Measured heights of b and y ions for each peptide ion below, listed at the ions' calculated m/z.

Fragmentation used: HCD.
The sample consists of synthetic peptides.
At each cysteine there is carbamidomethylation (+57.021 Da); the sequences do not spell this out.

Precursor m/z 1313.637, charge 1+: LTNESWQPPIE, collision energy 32
261.145	3	y2
358.197	20	y3
455.250	100	y4
545.257	2	b5
731.336	2	b6
859.394	3	b7

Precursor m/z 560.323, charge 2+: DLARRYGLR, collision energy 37
175.119	48	y1
229.118	14	b2
288.203	3	y2
300.155	3	b3
306.682	2	b5++
345.224	5	y3
388.214	1	b6++
410.749	3	y6++
446.267	4	y7++
456.257	9	b4
502.809	100	y8++
508.288	41	y4
612.358	3	b5
664.389	7	y5
775.421	2	b6
945.526	7	b8

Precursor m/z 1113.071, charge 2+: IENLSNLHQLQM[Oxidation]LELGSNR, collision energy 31
175.119	37	y1
243.134	32	b2
289.162	17	y2
357.177	100	b3
376.194	17	y3
433.215	87	y4
470.261	28	b4
546.299	90	y5
557.293	15	b5
671.336	28	b6
675.342	54	y6
721.364	34	y12++
777.906	7	y13++
784.420	42	b7
788.426	36	y7
834.928	15	y14++
840.425	5	b14++
878.444	30	y15++
921.479	68	b8
934.986	14	y16++
935.461	42	y8
992.007	29	y17++
1049.537	73	b9
1056.529	12	y18++
1063.520	60	y9
1162.621	48	b10
1176.604	47	y10
1290.680	28	b11
1304.663	65	y11
1437.715	8	b12
1441.722	69	y12
1550.800	6	b13
1554.806	10	y13
1668.849	9	y14
1679.842	14	b14
1755.881	8	y15

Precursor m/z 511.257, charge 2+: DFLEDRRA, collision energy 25
246.156	2	y2
259.146	8	y4++
263.103	10	b2
323.667	1	y5++
376.187	5	b3
380.209	3	y6++
402.257	21	y3
453.743	100	y7++
466.733	6	b7++
505.229	3	b4
517.284	1	y4
620.256	6	b5
776.357	1	b6